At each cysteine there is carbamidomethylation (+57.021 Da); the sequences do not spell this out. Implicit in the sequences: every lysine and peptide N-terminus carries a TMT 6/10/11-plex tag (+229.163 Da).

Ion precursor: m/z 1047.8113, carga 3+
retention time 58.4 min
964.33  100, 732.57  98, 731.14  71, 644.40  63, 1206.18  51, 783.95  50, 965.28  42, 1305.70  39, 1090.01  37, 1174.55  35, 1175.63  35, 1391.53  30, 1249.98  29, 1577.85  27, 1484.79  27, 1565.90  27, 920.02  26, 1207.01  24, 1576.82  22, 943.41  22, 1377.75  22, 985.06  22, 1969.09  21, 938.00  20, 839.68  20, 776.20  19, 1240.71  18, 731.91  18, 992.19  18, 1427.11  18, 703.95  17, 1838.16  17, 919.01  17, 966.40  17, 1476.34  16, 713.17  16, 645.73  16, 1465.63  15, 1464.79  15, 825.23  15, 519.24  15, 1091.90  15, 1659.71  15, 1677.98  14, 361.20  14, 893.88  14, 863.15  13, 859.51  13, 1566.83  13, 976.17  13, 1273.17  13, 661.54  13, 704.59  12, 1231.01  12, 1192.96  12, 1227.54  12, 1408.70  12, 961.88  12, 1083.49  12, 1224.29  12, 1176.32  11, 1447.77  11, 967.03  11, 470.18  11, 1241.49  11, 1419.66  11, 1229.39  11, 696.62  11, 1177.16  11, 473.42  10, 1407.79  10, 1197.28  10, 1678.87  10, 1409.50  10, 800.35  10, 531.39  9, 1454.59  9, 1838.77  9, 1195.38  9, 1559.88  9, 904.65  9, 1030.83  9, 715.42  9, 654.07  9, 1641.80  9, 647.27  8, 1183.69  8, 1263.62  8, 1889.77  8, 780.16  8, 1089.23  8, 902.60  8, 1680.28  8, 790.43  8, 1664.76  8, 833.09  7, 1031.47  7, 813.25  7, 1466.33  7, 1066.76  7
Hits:
* MSAQESTPIMN[+0.9840]GVTGPDGEDYSPWADR (moderate, 75%)
Neutral mass: 3140.412 Da
Annotated peaks:
361.20 → y(3) or b(1)
519.24 → b(3)
644.40 → y(5)
647.27 → b(4)
704.59 → y(12)++
731.14 → y(6)
732.57 → y(13)++
780.16 → b(13)-H2O++
833.09 → y(15)++
839.68 → b(14)++
919.01 → y(17)++
964.33 → b(7)
965.28 → b(7) isotope
1174.55 → b(9)
1183.69 → y(22)++
1195.38 → y(10)
1197.28 → b(21)-H2O++
1206.18 → b(21)++
1240.71 → b(22)-H2O++
1249.98 → b(22)++
1305.70 → b(10)
1391.53 → y(26)++ or b(24)++
1407.79 → y(12)
1427.11 → b(25)++
1464.79 → y(13)
1465.63 → y(13) isotope
1565.90 → y(14)
1566.83 → y(14) isotope
1576.82 → b(13)
1577.85 → b(13) isotope
1664.76 → y(15)
1677.98 → b(14)
1678.87 → b(14) isotope

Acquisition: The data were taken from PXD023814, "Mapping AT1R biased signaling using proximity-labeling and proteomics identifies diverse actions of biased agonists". The sample derives from Homo sapiens. Conditions of this sample: material: cells (streptavidin-enriched proximity-labeled proteins); genotype: doxycycline-inducible AT1R-APEX overexpression; extract: biotin-streptavidin enrichment; method: TMT multiplexed labeling, Orbitrap. Peptides were produced with trypsin as the protease. Which fragmentation method? CID. Fragments were measured at unit resolution, so match them within 0.5 m/z.